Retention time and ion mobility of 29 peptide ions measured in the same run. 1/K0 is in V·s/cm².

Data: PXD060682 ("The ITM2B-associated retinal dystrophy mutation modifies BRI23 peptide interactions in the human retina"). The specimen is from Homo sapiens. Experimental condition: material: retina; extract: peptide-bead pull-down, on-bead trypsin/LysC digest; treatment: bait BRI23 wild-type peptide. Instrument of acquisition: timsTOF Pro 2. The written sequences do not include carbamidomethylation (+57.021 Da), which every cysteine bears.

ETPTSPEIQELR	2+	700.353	20.6	0.972
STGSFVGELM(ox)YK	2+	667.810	26.8	0.952
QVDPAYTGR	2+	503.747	9.4	0.824
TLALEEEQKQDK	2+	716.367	11.2	1.035
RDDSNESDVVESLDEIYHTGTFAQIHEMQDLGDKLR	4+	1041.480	41.3	1.136
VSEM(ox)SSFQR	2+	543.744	13.7	0.851
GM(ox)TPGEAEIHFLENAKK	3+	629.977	30.4	0.863
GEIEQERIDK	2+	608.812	9.0	0.915
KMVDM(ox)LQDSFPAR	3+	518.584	28.8	0.829
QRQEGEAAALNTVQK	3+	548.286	11.3	0.861
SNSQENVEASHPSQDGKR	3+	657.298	5.3	0.822
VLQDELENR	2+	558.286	14.6	0.892
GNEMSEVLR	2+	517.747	18.6	0.847
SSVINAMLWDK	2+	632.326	34.6	0.931
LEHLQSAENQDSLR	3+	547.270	12.1	0.809
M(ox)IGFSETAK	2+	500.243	14.5	0.851
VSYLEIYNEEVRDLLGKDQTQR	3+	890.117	41.5	1.113
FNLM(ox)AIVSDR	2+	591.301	40.1	0.902
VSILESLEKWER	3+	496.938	39.1	0.805
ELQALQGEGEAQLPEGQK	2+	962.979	22.6	1.163
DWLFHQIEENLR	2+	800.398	41.2	1.071
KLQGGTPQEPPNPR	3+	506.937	9.1	0.834
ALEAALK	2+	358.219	11.5	0.765
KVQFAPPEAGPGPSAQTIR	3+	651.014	21.6	0.850
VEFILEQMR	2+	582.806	34.3	0.917
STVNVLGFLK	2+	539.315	38.6	0.862
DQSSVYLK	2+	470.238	13.1	0.809
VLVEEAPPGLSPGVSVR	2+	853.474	29.8	1.082
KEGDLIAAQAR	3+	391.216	11.3	0.753